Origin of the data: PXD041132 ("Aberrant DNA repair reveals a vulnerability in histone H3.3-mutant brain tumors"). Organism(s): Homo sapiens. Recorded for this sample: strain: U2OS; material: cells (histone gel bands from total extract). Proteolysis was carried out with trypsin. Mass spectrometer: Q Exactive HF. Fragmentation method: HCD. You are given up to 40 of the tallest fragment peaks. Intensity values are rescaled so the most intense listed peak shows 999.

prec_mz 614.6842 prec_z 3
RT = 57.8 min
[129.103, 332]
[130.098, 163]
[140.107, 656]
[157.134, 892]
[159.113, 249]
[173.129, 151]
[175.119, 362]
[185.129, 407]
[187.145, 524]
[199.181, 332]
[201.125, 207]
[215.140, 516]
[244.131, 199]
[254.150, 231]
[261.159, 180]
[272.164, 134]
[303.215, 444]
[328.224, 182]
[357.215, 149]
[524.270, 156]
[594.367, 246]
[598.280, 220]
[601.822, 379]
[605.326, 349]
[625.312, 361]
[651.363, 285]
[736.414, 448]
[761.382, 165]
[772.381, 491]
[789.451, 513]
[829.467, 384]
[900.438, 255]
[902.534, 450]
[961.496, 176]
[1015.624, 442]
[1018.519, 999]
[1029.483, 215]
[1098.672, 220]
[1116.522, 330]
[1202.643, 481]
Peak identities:
| m/z | ion |
|---|---|
| 175.119 | y1 |
| 303.215 | y2 |
| 761.382 | y6 |
| 961.496 | y8 |
| 1018.519 | y9 |
| 1202.643 | y10 |
| 601.822 | y10++ |
| 651.363 | y11++ |
| 736.414 | y13++ |
| 829.467 | y15++ |
| 185.129 | b2 |
| 272.164 | b3 |
| 254.150 | b3-H2O |
| 157.134 | a2 |
| 173.129 | internal LS-CO |
| 201.125 | internal LS |
| 244.131 | internal DK |
| 357.215 | internal LSVG |
Ranking:
1. ALSVGLVK[Propionyl]GSIDEVDKR 90%
Modifications: propionylation on K8 | Theoretical neutral mass: 1841.0258 Da | Share of listed intensity explained: 47% | Bonds covered: 10 of 16 | Source protein: 26S proteasome non-ATPase regulatory subunit 13 (PSMD13, Q9UNM6) | Taxon: Homo sapiens | Residues the ladder does not order: A1-L2, G5-L6, S10-I11, D12-D15